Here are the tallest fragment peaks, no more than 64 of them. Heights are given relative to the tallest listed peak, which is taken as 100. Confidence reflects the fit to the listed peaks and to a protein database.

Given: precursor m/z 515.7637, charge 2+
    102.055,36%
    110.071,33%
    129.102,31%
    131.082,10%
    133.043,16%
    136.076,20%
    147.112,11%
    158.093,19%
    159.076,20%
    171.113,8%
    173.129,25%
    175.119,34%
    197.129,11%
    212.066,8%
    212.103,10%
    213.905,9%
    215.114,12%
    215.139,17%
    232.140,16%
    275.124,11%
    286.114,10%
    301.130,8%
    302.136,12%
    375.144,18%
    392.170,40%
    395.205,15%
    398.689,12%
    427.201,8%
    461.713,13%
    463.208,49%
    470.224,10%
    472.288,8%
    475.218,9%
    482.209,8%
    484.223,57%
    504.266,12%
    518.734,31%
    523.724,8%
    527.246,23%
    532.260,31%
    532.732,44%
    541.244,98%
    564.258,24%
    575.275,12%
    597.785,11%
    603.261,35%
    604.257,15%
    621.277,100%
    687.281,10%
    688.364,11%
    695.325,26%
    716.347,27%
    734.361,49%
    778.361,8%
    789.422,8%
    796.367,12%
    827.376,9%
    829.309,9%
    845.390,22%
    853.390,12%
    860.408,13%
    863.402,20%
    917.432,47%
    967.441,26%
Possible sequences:
  IGGDSELSPR (good)
Mods: none | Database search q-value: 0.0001
Explained peaks: Imm-E = 102.055 | y1-NH3 = 158.093 | b2 = 171.113 | y1 = 175.119 | y4 = 472.288 | y6 = 688.364 | y8 = 860.408 | y9 = 917.432
Likely co-fragmented peptide: TGVHHYTGNNIELGTAC(cam)GR (4+), giving b2 = 159.076 | y2 = 232.140 | y3 = 392.170 | b4 = 395.205 | y4 = 463.208 | b5 = 532.260 | y5 = 564.258 | y6 = 621.277 | b6 = 695.325 | y7 = 734.361 | b8 = 853.390 | y8 = 863.402 | b9 = 967.441

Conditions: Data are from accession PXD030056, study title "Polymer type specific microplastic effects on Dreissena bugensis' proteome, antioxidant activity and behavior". Biological source: Dreissena rostriformis bugensis. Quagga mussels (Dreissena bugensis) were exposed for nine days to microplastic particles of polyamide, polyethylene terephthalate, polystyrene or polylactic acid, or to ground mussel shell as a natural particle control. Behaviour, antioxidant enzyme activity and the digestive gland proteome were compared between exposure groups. Sample details: material: digestive gland. Peptides were generated by digestion with trypsin. The measurements were made on Q Exactive HF-X.